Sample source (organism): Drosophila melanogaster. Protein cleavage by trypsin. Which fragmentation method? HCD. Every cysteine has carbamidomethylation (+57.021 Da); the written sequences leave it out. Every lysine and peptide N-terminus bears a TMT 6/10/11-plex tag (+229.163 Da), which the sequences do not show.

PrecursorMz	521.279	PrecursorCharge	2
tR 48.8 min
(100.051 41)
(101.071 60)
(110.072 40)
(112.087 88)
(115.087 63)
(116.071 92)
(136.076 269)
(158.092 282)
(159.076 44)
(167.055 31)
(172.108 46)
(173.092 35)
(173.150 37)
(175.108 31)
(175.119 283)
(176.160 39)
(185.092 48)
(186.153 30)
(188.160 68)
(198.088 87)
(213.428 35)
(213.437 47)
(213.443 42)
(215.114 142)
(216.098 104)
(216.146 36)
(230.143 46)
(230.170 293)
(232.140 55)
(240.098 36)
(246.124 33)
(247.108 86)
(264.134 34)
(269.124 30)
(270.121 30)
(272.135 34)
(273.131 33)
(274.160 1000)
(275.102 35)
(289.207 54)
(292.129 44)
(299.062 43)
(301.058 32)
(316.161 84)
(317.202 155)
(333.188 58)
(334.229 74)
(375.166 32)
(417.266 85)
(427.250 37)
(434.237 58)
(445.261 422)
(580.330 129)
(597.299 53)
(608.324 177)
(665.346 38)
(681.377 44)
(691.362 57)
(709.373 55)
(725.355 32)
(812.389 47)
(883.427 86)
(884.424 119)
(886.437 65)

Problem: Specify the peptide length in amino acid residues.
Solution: The peptide is 7 residues long.

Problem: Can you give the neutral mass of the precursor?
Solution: Taking the proton mass 1.00728 off the m/z and then multiplying by 2 gives 1040.543 Da.

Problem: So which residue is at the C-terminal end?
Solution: Residue: arginine (R).

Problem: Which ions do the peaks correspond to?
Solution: y1 +R = 175.12, y2 +G = 232.14, y3 +T = 333.19, y4 +T = 434.24, y5 +Y = 597.30, y6 +Q = 725.36, b1 +S = 317.20, b2 +Q = 445.26, b3 +Y = 608.32, b4 +T = 709.37, y1-NH3 = 158.09, y2-NH3 = 215.11, y3-NH3 = 316.16, b2-H2O = 427.25, b4-H2O = 691.36, a1 = 289.21, a2 = 417.27, a3 = 580.33, a4 = 681.38, TG internal = 159.08, QY-CO internal = 264.13, QY internal = 292.13, Imm-Q = 101.07, Imm-R-NH3 = 112.09, Imm-Y = 136.08, cleaved tag = 230.17

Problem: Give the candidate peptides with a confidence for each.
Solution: SQYTTGR
Confidence: 0.99

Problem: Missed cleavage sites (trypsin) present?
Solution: Missed cleavages: none.